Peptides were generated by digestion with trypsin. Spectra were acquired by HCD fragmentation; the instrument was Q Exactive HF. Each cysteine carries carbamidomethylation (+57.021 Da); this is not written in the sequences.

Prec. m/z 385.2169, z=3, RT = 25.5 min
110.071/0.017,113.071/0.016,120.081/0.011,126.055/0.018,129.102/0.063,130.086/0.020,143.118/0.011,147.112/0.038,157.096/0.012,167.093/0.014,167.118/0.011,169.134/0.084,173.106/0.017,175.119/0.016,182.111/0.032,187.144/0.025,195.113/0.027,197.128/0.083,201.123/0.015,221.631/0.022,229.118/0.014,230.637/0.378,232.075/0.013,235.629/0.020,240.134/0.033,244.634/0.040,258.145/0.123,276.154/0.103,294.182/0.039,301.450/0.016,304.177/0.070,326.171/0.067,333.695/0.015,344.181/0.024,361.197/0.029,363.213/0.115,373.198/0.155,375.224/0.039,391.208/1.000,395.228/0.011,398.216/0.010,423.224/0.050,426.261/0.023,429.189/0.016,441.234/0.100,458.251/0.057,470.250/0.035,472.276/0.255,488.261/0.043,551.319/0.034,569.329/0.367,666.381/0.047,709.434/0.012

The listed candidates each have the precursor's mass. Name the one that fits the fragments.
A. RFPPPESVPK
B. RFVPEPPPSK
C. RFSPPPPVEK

C
Matching b and y ions: 2 for A, 2 for B and 11 for C.

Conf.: secure, 99%
Peak annotations: 391.208 b3, 569.329 y5, 472.276 y4, 373.198 b3-18, 258.145 y2-18, 363.213 a3, 276.154 y2, 169.134 internal-PV-28, 197.128 internal-PV, 304.177 b2, 326.171 internal-PVE, 129.102 y1-18, 423.224 internal-PPVE, 666.381 y6, 488.261 b4, 244.634 b4^2, 375.224 y3, 294.182 internal-PPV, 147.112 y1, 470.250 b4-18, 551.319 y5-18, 195.113 internal-PP, 235.629 b4-18^2, 130.086 y1-17, 333.695 y6^2, 201.123 internal-VE-28, 229.118 internal-VE, 120.081 imm(F), 167.118 internal-PP-28